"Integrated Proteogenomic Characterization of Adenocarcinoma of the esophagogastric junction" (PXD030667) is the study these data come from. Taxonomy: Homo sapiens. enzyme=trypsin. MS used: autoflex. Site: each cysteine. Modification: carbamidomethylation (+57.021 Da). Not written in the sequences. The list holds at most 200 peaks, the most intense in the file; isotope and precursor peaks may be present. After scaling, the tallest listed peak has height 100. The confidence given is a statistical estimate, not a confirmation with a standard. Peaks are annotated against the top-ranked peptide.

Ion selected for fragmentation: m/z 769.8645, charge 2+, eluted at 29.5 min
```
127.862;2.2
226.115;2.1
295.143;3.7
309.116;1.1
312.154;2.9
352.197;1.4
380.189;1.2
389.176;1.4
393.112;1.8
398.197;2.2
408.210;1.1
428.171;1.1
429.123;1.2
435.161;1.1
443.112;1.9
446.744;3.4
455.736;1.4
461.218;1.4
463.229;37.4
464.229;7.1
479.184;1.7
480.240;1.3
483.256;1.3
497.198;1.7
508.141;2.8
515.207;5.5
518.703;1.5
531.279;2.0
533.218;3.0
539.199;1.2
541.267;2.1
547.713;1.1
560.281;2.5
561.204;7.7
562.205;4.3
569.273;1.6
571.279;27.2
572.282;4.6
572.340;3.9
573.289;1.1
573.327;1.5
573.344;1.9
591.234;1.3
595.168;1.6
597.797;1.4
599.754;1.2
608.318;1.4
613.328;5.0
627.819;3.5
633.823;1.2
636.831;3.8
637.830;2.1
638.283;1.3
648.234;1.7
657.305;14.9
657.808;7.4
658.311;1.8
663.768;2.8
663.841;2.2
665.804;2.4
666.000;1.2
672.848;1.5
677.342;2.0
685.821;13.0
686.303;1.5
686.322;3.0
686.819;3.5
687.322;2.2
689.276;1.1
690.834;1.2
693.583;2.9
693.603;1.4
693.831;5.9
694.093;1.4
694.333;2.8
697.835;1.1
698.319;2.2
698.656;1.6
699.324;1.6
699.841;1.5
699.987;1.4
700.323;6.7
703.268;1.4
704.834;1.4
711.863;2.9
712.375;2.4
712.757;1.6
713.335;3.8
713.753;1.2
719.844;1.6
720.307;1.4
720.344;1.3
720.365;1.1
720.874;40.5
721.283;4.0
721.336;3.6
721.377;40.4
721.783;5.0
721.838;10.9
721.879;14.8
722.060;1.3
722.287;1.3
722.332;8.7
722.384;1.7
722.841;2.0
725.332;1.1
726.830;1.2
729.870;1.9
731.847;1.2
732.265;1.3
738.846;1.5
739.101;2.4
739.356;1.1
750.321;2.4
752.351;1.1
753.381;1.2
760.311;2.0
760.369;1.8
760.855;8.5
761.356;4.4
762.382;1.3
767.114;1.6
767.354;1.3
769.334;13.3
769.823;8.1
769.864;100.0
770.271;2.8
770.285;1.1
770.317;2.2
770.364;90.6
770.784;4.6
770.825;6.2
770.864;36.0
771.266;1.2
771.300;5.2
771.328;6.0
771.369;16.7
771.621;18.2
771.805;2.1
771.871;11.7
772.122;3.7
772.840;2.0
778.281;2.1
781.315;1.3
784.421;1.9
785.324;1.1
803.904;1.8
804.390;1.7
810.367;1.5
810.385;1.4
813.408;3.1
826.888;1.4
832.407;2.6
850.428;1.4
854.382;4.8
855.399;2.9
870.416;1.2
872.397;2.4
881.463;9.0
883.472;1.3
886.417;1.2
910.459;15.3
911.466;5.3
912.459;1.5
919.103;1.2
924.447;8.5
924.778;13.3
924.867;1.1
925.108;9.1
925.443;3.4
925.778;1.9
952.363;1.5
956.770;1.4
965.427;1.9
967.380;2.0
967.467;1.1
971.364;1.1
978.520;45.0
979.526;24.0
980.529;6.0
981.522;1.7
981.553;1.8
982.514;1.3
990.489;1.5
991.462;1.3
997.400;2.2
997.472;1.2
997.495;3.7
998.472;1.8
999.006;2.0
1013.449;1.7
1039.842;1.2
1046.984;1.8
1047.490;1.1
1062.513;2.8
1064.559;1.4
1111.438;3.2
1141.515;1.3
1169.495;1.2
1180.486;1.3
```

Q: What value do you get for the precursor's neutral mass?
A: Result 1537.714 Da; calc: (m/z − 1.00728) × 2.

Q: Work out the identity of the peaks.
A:
y6 572.34
y8 +PD 784.42
y9 +P 881.46
y10 +P 978.52
y13++ +PGT(ph) 657.31
y14++ +G 685.82
y15++ +A 721.34
b3 +PAG 226.12
b5 +PG 380.19
b6 +T(ph) 561.20
b10 967.38
b12 +SG 1111.44
y11-H2O 1141.52
y11-H3PO4++ 531.28
y11-H2O++ 571.28
y13-H3PO4++ 608.32
y14-H3PO4++ 636.83
b6-H3PO4 463.23
b7-H3PO4 560.28
b12-H3PO4 1013.45
a5 352.20
p-H3PO4++ 720.87
p-H2O++ 760.86
p++ 769.86
internal GPGT(ph) 393.11
b6-H3PO4 13C 464.23
b6 13C 562.21
y6 13C 573.34
y13++ 13C 657.81
y13++ 13C2 658.31
y14++ 13C 686.32
y14++ 13C2 686.82
y14++ 13C3 687.32
p-H3PO4++ 13C 721.38
p-H3PO4++ 13C2 721.88
p-H2O++ 13C 761.36
y10 13C 979.53
y10 13C2 980.53

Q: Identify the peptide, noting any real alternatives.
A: PAGPGT(ph)PPPDSGPLAK (0.99)

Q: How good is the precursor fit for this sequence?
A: The deviation from the calculated m/z of 769.8662 is -2.2 ppm.